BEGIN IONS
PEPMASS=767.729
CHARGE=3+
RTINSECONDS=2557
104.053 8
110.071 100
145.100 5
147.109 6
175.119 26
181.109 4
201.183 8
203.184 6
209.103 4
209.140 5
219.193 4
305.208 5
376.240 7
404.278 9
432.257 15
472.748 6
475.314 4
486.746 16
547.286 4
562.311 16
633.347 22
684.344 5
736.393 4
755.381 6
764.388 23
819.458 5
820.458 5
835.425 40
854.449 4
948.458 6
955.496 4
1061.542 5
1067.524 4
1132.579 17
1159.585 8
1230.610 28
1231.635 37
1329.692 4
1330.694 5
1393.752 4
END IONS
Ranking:
* (+304.21)-AADAMAHVAGFTVAHDVSAR [very strong, 99%]
Modified residues: an iTRAQ 8-plex tag on the N-terminus
Backbone bonds with an ion: 14 of 19
Precursor neutral mass: 2300.165 Da
Residues whose order the peaks leave open: A1-D3, G10-F11, V17-A19
Ions assigned: y1 (175.12); y4 (432.26); y5 (547.29); y6 (684.34); y7 (755.38); y8 (854.45); y9 (955.50); y11 (1159.59); y12 (1230.61); y13 (1329.69); b3 (562.31); b4 (633.35); b5 (764.39); b6 (835.43); b7 2+ (486.75); a5 (736.39); int AH-CO (181.11); int AH (209.10); Imm-M (104.05); Imm-H (110.07); y13 isotope (1330.69)

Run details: The sample was sourced from Capra hircus. Sample details: strain: Anhui white goat; material: ovary; itraq mix: prepubertal and pubertal ovaries. Proteolytic enzyme: trypsin. The experiment used Q Exactive HF as its mass spectrometer.